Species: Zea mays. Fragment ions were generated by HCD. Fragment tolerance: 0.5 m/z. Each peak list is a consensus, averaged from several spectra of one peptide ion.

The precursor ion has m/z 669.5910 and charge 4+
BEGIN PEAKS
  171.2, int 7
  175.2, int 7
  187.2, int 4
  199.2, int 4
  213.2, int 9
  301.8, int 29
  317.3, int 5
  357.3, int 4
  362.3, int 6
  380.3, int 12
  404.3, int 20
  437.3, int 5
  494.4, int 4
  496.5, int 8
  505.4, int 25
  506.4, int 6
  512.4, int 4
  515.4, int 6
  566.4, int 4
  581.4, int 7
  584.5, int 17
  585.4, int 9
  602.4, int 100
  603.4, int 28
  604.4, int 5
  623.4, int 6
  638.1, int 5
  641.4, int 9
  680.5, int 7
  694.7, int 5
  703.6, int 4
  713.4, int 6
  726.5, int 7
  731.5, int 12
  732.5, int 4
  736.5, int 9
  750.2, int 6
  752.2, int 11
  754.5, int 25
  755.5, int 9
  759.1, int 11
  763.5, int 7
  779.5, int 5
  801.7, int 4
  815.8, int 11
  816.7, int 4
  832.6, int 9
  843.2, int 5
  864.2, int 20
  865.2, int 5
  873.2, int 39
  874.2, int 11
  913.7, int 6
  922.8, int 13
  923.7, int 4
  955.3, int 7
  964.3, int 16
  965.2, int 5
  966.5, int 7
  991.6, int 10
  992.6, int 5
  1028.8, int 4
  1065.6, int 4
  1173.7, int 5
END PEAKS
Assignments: 175.2 = y1, 317.3 = y3, 404.3 = y4, 505.4 = y5, 602.4 = y6, 301.8 = y6++, 731.5 = y7, 832.6 = y8, 380.3 = b3, 437.3 = b4, 641.4 = b6, 754.5 = b7, 966.5 = b9, 1065.6 = b10, 759.1 = b14++, 815.8 = b15++, 873.2 = b16++, 922.8 = b17++, 362.3 = b3-H2O, 566.4 = b5-H2O, 623.4 = b6-H2O, 736.5 = b7-H2O, 864.2 = b16-H2O++, 964.3 = b18-H2O++, 726.5 = a7, 584.5 = b5 or y6-H2O, 506.4 = y5 iso1, 603.4 = y6 iso1, 732.5 = y7 iso1, 755.5 = b7 iso1
Top candidate: ELHGFGLPDVVSHQLDVTEPTSAAR (prob. 99%)
Mods: none; Theoretical neutral mass: 2674.3351 Da; Order not shown by the fragments: E1-H3, F5-G6, P8-D9, V11-Q14